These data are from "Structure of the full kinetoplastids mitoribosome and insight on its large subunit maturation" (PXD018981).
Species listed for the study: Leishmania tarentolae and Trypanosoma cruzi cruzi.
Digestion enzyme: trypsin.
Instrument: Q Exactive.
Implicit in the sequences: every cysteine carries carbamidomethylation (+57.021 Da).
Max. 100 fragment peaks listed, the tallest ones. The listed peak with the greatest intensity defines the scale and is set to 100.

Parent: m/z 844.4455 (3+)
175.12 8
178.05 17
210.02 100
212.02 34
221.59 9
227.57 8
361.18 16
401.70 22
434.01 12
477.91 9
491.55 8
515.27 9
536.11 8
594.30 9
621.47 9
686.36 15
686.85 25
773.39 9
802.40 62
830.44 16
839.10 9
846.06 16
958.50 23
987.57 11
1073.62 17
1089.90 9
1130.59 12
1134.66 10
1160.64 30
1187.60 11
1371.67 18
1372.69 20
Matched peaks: 175.12: y1 +R, 361.18: y3 +GE, 802.40: y7, 401.70: y7(2+), 958.50: y9 +GV, 515.27: y10(2+) +A, 1130.59: y11 +T, 1187.60: y12 +G, 594.30: y12(2+), 1371.67: y14 +PS, 686.36: y14(2+), 773.39: y16(2+) +SS, 1073.62: b10, 1160.64: b11 +S
Ranking: {"LFRLANSLASSPSGTAGVPKTDGER": "90%"}
Modified residues: none
Theoretical neutral mass: 2530.3140 Da
Observed mass: 2530.315 Da
Stretches of unproven order: L1-A9, P12-S13, G17-V18, P19-D22, G23-E24